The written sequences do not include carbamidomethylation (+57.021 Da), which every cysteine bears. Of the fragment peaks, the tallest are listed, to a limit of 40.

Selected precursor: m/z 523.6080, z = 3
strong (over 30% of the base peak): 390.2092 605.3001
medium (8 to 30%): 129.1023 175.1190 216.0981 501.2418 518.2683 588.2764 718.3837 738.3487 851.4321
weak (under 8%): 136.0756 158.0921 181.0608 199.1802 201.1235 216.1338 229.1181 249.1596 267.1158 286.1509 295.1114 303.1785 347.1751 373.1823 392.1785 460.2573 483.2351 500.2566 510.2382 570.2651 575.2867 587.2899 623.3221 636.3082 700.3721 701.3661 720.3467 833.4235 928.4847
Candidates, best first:
#1 SKMYLDLLSQSQR - confident, 98%
Modified residues: none
Theoretical neutral mass: 1567.8028 Da
Bonds covered: 11 of 12
Protein match: Regulator of G-protein signaling 8 (RGS8, P57771)
Residues: 165-177
Precursor neutral mass: 1567.802 Da
Annotation: 136.0756: imm Y; 158.0921: y1-NH3; 175.1190: y1; 201.1235: internal-LS; 216.0981: internal-SQ; 216.1338: b2; 229.1181: internal-LD; 267.1158: internal-MY-CO; 286.1509: y2-NH3; 295.1114: internal-MY; 303.1785: y2; 347.1751: b3; 373.1823: y3-NH3; 390.2092: y3; 392.1785: internal-YLD; 500.2566: y4-H2O; 501.2418: y4-NH3; 510.2382: b4; 518.2683: y4; 587.2899: y5-H2O; 588.2764: y5-NH3; 605.3001: y5; 623.3221: b5; 700.3721: y6-H2O; 718.3837: y6; 738.3487: b6; 833.4235: b7-H2O; 851.4321: b7; 928.4847: y8-H2O

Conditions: The sample originates from Homo sapiens. Peptides were generated by digestion with trypsin. Fragmentation by HCD.